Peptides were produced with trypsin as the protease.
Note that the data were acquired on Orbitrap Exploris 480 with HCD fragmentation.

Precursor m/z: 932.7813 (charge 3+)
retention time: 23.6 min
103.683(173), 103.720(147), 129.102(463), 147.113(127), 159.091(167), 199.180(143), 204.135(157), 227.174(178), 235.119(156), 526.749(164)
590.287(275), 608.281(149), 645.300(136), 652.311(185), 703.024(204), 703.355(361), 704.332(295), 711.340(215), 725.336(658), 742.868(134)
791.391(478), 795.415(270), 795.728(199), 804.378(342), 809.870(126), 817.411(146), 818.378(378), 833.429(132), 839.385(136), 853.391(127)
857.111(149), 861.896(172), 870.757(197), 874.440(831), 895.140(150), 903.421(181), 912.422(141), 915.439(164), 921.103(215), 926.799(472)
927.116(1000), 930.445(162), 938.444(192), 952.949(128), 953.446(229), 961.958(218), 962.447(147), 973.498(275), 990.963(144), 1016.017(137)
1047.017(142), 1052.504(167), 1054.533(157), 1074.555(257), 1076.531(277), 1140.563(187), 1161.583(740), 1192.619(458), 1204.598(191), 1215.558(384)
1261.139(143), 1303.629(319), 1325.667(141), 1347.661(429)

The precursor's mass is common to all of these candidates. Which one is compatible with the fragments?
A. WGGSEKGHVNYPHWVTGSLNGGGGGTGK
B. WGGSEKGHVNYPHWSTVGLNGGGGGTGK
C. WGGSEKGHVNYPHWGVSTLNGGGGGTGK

Option: B; peptide: WGGSEKGHVNYPHWSTVGLNGGGGGTGK. Matched b and y ion counts: 21 for A, 27 for B and 21 for C.

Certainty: 99%
Peak labels: 927.116 -> prec-NH3^3+, 874.440 -> y11, 1161.583 -> y14, 725.336 -> b13^2+, 791.391 -> y17^2+, 129.102 -> y1-H2O, 1347.661 -> y15, 1215.558 -> b11, 818.378 -> b14^2+, 704.332 -> y9, 1076.531 -> y22^2+, 590.287 -> y8, 973.498 -> y12, 1074.555 -> y13, 953.446 -> b17-NH3^2+, 961.958 -> b17^2+, 870.757 -> y27^3+, 938.444 -> b9, 1140.563 -> y23^2+, 903.421 -> b16-H2O^2+, 861.896 -> b15^2+, 1052.504 -> b10, 159.091 -> imm W, 526.749 -> b10^2+, 204.135 -> y2, 235.119 -> PH internal, 608.281 -> b11^2+, 817.411 -> y10, 1047.017 -> b19^2+, 912.422 -> b16^2+, 645.300 -> b6, 839.385 -> b8, 742.868 -> y16^2+, 952.949 -> b17-H2O^2+, 853.391 -> b15-NH3^2+, 147.113 -> y1, 809.870 -> b14-NH3^2+